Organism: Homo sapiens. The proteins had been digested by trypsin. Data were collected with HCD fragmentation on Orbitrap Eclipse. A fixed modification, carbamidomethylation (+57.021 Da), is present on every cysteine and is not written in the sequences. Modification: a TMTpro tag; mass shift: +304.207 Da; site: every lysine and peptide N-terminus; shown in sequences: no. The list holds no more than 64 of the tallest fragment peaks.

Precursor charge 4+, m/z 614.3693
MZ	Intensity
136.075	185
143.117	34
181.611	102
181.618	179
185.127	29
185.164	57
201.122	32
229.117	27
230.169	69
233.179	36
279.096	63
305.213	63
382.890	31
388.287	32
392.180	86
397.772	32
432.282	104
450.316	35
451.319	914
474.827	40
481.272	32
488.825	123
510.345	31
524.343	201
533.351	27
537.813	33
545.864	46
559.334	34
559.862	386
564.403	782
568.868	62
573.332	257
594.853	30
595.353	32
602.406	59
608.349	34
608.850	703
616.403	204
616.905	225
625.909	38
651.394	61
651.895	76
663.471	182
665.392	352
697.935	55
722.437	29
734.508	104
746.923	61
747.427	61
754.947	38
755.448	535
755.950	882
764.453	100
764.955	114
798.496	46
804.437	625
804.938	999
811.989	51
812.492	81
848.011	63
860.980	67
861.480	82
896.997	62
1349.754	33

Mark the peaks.
804.94 is b(9)^2 M+1 | 451.32 is y(1) | 755.95 is b(9)-H3PO4^2 M+1 | 564.40 is y(2) | 608.85 is b(6)^2 | 804.44 is b(9)^2 | 755.45 is b(9)-H3PO4^2 | 559.86 is b(6)-H3PO4^2 | 665.39 is b(7)^2 | 573.33 is b(5)^2 | 616.91 is b(7)-H3PO4^2 M+1 | 616.40 is b(7)-H3PO4^2 | 524.34 is b(5)-H3PO4^2 | 136.08 is immonium Y | 663.47 is y(3) | 488.83 is b(4)-H3PO4^2 | 734.51 is y(4) | 432.28 is b(3)-H3PO4^2 | 392.18 is internal-LYD | 861.48 is b(10)^2 M+1 | 812.49 is b(10)-H3PO4^2 M+1 | 860.98 is b(10)^2 | 279.10 is internal-YD | 305.21 is whole tag | 747.43 is b(8)^2 M+1 | 746.92 is b(8)^2 | 697.94 is b(8)-H3PO4^2 | 811.99 is b(10)-H3PO4^2 | 537.81 is b(4)^2 | 481.27 is b(3)^2 | 201.12 is internal-DL-CO | 397.77 is b(2)^2 | 185.13 is internal-LA | 229.12 is internal-DL

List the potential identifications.
KGS(+79.97)LAALYDLAVLK (prob. 99%)

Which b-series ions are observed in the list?
b2, b3, b4, b5, b6, b7, b8, b9 and b10.